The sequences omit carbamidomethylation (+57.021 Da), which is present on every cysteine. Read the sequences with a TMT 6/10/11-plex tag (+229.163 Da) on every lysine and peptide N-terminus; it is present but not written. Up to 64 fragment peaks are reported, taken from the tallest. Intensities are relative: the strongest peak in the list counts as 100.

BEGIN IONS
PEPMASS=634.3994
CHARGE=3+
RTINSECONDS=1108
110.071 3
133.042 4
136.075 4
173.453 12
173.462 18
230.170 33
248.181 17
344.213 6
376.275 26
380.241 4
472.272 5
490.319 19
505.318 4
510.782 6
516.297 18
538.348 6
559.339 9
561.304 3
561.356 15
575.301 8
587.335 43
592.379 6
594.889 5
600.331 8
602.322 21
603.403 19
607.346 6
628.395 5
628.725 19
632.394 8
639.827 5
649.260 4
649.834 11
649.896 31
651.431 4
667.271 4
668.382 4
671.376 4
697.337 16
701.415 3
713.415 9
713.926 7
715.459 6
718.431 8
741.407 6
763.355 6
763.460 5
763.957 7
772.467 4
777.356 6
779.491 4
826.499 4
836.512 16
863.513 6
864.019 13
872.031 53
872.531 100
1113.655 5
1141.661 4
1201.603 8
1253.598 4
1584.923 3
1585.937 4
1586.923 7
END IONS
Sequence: NQQILKDQVK (confidence 0.99)
Mods: only the fixed ones | Elemental formula: C76[13C]12H152N19[15N]3O23 | Monoisotopic mass: 1900.1714 Da | Intensity explained: 30% | Cleavages seen: 9 of 9 | Protein's organism: Homo sapiens | Observed mass: 1900.176 Da | Order not fixed by the main ion series: none
What each peak is:
* 230.170 = whole tag
* 344.213 = b1
* 376.275 = y1
* 472.272 = b2
* 538.348 = y5(2+)
* 592.379 = b6(2+)
* 594.889 = y6(2+)
* 600.331 = b3
* 603.403 = y3
* 628.395 = parent-H2O(3+)
* 628.725 = parent-NH3(3+)
* 649.896 = b7(2+)
* 651.431 = y7(2+)
* 713.415 = b4
* 713.926 = b8(2+)
* 715.459 = y8(2+)
* 718.431 = y4
* 763.460 = b9(2+)
* 763.957 = b9(2+) iso1
* 779.491 = y9(2+)
* 826.499 = b5

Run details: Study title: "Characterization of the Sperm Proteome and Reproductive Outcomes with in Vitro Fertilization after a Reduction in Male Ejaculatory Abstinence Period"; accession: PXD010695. The analysed material came from Homo sapiens. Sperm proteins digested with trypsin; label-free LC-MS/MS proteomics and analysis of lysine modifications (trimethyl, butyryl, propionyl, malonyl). Recorded for this sample: material: sperm from semen; clinical group: normal. Digested with trypsin. How were the spectra acquired? On Orbitrap Fusion, using HCD.